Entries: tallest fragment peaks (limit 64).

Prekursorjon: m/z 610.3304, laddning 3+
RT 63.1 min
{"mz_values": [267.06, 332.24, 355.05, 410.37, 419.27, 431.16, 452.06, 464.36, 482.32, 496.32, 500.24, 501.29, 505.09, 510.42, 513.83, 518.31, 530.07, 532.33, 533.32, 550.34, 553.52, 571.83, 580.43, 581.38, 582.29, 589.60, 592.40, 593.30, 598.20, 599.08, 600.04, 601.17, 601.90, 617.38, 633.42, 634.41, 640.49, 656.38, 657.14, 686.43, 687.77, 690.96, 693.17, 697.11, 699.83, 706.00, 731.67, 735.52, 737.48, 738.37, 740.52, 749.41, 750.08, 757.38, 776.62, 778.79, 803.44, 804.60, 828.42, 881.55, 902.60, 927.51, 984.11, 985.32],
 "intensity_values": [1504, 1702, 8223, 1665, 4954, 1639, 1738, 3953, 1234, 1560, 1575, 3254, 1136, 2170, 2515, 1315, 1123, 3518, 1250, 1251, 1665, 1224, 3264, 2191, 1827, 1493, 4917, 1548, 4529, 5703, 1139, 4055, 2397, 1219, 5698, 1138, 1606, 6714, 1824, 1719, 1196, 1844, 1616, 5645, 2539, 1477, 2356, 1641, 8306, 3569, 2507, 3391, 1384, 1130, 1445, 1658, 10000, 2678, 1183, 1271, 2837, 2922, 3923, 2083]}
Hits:
1) GSSQASVPNVVGLTLSNAK, 99%
Formula: C77H133N23O28 | Error: +0.2 ppm | Share of listed intensity explained: 48% | Bonds covered: 11 of 18 | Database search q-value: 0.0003 | Precursor neutral mass: 1827.969 Da | Order taken from the database: G1-Q4, P8-N9, G12-L13, N17-K19
Labelled peaks:
332.24	y3
419.27	y4
431.16	b5
452.06	y9²⁺
464.36	b10²⁺
500.24	b6-H2O
501.29	y10²⁺
513.83	b11²⁺
518.31	b6
532.33	y5
533.32	y5 isotope
599.08	b13²⁺
617.38	b7
633.42	y6
634.41	y6 isotope
640.49	b14-H2O²⁺
656.38	y13²⁺
686.43	a8
697.11	b15-H2O²⁺
706.00	b15²⁺
735.52	y15²⁺
749.41	b16²⁺
803.44	y8
804.60	y8 isotope
828.42	b9
902.60	y9
927.51	b10

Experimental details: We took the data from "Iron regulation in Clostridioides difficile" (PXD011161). Sample source (organism): Clostridioides difficile 050-P50-2011. The protease used was trypsin. Note that the data were acquired on LTQ Orbitrap Elite with CID fragmentation. Fragment m/z values are accurate only to about 0.5.